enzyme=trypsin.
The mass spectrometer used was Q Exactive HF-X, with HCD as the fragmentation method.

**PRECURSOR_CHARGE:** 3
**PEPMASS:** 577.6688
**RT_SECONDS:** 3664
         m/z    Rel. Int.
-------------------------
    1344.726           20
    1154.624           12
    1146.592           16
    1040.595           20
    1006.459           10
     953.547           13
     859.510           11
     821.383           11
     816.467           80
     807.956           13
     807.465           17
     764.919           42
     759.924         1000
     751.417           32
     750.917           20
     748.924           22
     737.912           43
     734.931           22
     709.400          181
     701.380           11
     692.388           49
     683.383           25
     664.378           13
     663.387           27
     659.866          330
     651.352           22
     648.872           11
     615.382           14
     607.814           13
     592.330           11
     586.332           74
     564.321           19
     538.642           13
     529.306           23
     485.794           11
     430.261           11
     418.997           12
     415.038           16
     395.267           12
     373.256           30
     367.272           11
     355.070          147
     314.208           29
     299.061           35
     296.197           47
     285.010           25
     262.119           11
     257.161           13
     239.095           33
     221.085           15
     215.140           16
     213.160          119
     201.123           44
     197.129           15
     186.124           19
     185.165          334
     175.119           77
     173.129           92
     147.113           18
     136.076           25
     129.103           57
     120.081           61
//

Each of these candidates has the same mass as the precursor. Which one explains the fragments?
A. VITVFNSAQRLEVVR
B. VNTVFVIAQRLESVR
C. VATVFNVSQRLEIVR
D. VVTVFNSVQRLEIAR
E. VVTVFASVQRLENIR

It's A: VITVFNSAQRLEVVR. Series b and y, matched ions: 12 for A, 2 for B, 3 for C, 2 for D and 2 for E.

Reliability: near certain
Peak identities: y1 175.12, y3 373.26, y5 615.38, y8(2+) 485.79, y9(2+) 529.31, y10(2+) 586.33, y11(2+) 659.87, y12(2+) 709.40, y13(2+) 759.92, y14(2+) 816.47, b2 213.16, b3 314.21, y2-NH3 257.16, y8-NH3 953.55, y9-NH3 1040.60, y10-NH3 1154.62, y11-NH3(2+) 651.35, y13-H2O(2+) 750.92, y13-NH3(2+) 751.42, y14-H2O(2+) 807.47, y14-NH3(2+) 807.96, b3-H2O 296.20, b4-H2O 395.27, a2 185.17, TV-CO internal 173.13, IT-H2O internal 197.13, TV internal 201.12, IT internal 215.14, FN internal 262.12, imm. F 120.08